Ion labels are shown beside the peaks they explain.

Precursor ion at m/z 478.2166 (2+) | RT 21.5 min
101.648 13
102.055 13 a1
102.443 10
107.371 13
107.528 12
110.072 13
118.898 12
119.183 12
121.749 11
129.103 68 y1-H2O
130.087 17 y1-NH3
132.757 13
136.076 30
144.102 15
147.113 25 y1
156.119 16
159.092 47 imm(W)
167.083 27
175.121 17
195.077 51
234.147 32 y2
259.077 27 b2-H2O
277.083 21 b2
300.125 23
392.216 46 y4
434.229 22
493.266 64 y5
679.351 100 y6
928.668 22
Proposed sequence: EM[Oxidation]WTSASK [99%]
Elemental formula: C40H62N10O15S
Calculated mass: 954.4117 Da
Share of listed intensity explained: 58%
Cleavages seen: 5 of 7
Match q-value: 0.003
Precursor neutral mass: 954.419 Da

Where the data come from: Proteins were subjected to digestion with trypsin. Instrument: Orbitrap Fusion Lumos; fragmentation: HCD.